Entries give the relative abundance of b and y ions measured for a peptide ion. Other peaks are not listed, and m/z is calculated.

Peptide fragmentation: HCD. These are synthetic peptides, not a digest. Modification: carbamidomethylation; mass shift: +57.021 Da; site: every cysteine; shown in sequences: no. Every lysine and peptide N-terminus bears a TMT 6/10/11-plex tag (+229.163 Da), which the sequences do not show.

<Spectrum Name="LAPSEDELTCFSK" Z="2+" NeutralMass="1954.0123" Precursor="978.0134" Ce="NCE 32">
<mz>343.254 376.276 414.291 463.308 511.344 598.376 610.376 727.419 770.407 806.890 842.446 871.455 971.488 984.539 1084.572 1113.581 1185.620 1228.608 1345.651 1357.651 1444.683 1492.719 1541.735 1579.751 1612.773</mz>
<ab>73.0 19.0 100.0 22.0 2.0 4.0 15.0 8.0 19.0 5.0 24.0 23.0 12.0 12.0 7.0 20.0 5.0 8.0 3.0 3.0 5.0 3.0 42.0 2.0 15.0</ab>
<annotation>"b1" "y1" "b2" "y2" "b3" "b4" "y3" "b5" "y4" "y12++" "b6" "y5" "b7" "y6" "b8" "y7" "b9" "y8" "b10" "y9" "y10" "b11" "y11" "b12" "y12"</annotation>
</Spectrum>

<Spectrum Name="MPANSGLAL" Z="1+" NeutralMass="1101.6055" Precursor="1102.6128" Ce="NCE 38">
<mz>203.139 361.211 458.263 529.301 643.344 730.376 742.409 787.397 900.481 971.518</mz>
<ab>3.0 100.0 14.0 16.0 22.0 13.0 3.0 23.0 11.0 5.0</ab>
<annotation>"y2" "b1" "b2" "b3" "b4" "b5" "y8" "b6" "b7" "b8"</annotation>
</Spectrum>

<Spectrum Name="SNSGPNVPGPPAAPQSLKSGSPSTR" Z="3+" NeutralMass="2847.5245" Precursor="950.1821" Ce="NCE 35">
<mz>175.119 317.202 431.245 460.251 518.277 524.801 547.283 575.299 604.305 672.351 691.337 737.415 772.933 786.394 856.978 885.463 905.505 934.015 982.542 1032.076 1039.537 1048.595 1137.624 1161.679 1166.135 1248.711 1304.680 1337.714 1375.717 1473.822 1544.859 1615.896 1712.949 1810.002 1867.023 1964.076</mz>
<ab>8.7 6.5 8.7 6.5 13.0 2.2 4.3 26.1 6.5 2.2 8.7 43.5 8.7 76.1 8.7 100.0 50.0 13.0 78.3 4.3 37.0 6.5 4.3 4.3 4.3 4.3 4.3 4.3 6.5 45.7 8.7 4.3 10.9 2.2 6.5 4.3</ab>
<annotation>"y1" "b1" "b2" "y4" "b3" "y8++" "y5" "b4" "y6" "b5" "y7" "y12++" "y13++" "b6" "y15++" "b7" "y16++" "y17++" "y18++" "y19++" "b9" "y8" "y21++" "y9" "y22++" "y10" "b12" "b24++" "b13" "y12" "y13" "y14" "y15" "y16" "y17" "y18"</annotation>
</Spectrum>

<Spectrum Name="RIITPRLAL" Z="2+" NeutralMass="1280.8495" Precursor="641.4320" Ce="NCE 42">
<mz>132.102 203.139 357.247 386.271 405.774 483.824 499.355 540.366 569.377 575.885 612.439 670.425 713.487 783.509 810.540 896.593</mz>
<ab>28.9 32.7 19.2 82.7 9.6 100.0 9.6 21.2 34.6 13.5 19.2 28.9 19.2 67.3 9.6 75.0</ab>
<annotation>"y1" "y2" "b4++" "b1" "b5++" "b6++" "b2" "b7++" "y5" "b8++" "b3" "y6" "b4" "y7" "b5" "y8"</annotation>
</Spectrum>

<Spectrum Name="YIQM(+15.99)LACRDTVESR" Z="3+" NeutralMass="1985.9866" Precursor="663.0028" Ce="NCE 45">
<mz>175.119 262.151 391.194 393.234 431.723 490.262 506.318 511.738 591.310 603.798 634.376 706.337 781.412</mz>
<ab>54.0 100.0 9.0 69.0 3.0 10.0 57.0 1.0 39.0 3.0 56.0 22.0 4.0</ab>
<annotation>"y1" "y2" "y3" "b1" "y7++" "y4" "b2" "y8++" "y5" "y10++" "b3" "y6" "b4"</annotation>
</Spectrum>